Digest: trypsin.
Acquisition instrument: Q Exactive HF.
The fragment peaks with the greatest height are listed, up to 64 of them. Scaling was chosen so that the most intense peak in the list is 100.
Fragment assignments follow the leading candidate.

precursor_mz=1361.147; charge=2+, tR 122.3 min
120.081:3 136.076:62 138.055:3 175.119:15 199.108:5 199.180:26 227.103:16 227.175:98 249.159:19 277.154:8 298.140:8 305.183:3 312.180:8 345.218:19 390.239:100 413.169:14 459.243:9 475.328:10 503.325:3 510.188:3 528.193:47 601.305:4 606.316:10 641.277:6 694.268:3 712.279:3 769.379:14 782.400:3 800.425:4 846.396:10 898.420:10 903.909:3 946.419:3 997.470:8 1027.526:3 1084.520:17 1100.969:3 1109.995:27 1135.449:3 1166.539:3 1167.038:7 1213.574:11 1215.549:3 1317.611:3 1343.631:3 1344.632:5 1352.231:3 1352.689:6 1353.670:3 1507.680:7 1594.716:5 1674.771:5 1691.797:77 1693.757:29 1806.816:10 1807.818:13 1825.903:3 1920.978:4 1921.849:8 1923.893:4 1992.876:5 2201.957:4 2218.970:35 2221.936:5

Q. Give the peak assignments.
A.
  175.119 y1+ +R
  312.180 y2+ +H
  459.243 y3+ +F
  606.316 y4+ +F
  769.379 y5+ +Y
  898.420 y6+ +E
  1084.520 y8+ +SV
  1213.574 y9+ +E
  1507.680 y11+ +FF
  1594.716 y12+ +S
  1691.797 y13+ +P
  846.396 y13++
  1806.816 y14+ +D
  903.909 y14++
  2218.970 y18+
  1109.995 y18++
  1166.539 y19++ +I
  227.175 b2+ +LL
  390.239 b3+ +Y
  503.325 b4+ +I
  1674.771 y13-NH3+
  2201.957 y18-NH3+
  1100.969 y18-H2O++
  199.180 a2+
  475.328 a4+
  249.159 internal LY-CO
  277.154 internal LY
  413.169 internal PDAE
  528.193 internal PDAED
  120.081 Imm-F
  136.076 Imm-Y
  1167.038 y19++ 13C
  1807.818 y14+ 13C

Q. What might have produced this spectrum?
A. {"LLYIPDAEDPSFFESVEYFFHR": "99%"}

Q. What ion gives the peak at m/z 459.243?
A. The annotation at m/z 459.243 is y3+, which stands for the last 3 residues (FHR), charge 1+.

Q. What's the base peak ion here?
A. The ion b3+ gives the peak at m/z 390.239; it corresponds to the first 3 residues (LLY), charge 1+.